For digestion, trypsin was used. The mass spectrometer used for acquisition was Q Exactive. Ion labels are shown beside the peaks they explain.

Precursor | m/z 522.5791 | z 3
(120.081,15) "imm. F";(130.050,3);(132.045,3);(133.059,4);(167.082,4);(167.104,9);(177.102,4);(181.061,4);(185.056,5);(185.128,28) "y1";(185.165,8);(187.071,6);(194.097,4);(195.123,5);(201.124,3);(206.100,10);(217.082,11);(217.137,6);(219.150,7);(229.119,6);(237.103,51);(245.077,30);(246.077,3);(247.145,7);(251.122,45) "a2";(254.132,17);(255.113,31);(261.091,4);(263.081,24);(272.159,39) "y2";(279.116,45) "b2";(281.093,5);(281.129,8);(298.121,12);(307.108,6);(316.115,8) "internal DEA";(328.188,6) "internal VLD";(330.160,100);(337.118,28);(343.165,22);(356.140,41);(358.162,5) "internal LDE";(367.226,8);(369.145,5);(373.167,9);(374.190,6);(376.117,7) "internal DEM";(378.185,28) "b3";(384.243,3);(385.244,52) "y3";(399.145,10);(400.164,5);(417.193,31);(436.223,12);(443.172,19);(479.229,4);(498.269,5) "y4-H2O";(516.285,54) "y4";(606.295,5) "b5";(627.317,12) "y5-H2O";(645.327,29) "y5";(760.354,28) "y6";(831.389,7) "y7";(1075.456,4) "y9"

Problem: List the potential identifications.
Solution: MFVLDEADEMLSR(+10), confident

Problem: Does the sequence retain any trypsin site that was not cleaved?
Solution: It has none.

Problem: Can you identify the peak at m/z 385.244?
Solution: The ion y3 accounts for m/z 385.244: the last 3 residues (LSR), charge 1+.